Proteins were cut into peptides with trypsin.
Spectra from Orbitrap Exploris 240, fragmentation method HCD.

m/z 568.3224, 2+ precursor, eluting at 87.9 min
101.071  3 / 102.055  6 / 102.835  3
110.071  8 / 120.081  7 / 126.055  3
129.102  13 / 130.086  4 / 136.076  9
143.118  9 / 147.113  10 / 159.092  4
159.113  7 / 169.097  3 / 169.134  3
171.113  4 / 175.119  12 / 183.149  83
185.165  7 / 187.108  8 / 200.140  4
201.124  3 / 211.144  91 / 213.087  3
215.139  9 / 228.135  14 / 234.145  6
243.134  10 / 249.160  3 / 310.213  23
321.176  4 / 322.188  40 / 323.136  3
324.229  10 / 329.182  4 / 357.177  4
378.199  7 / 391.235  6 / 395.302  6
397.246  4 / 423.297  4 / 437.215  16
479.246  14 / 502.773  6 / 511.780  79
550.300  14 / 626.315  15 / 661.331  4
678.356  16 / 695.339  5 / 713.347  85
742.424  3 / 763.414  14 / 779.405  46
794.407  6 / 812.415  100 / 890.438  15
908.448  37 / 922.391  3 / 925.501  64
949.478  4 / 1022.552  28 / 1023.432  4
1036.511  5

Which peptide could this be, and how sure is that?
IPLVSFTGSSK [99%]

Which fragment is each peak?
812.415 y8 | 211.144 b2 | 713.347 y7 | 183.149 a2 | 511.780 y10(2+) | 925.501 y9 | 1022.552 y10 | 310.213 internal-PLV | 626.315 y6 | 479.246 y5 | 129.102 y1-18 | 324.229 b3 | 147.113 y1 | 187.108 internal-VS | 378.199 y4 | 159.113 internal-VS-28 | 120.081 imm F | 395.302 a4 | 502.773 y10-18(2+) | 234.145 y2 | 794.407 y8-18 | 695.339 y7-18 | 423.297 b4 | 130.086 y1-17 | 357.177 y7(2+) | 397.246 internal-PLVS | 321.176 y3 | 169.097 internal-VS-18

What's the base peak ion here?
m/z 812.415 is labelled y8, which refers to the last 8 residues (VSFTGSSK), charge 1+.

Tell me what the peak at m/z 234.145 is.
The m/z 234.145 peak is y2, meaning the last 2 residues (SK), charge 1+.

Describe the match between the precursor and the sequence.
The expected m/z is 568.3215, making the error +1.6 ppm.

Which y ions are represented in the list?
y1, y2, y3, y4, y5, y6, y7, y8, y9 and y10.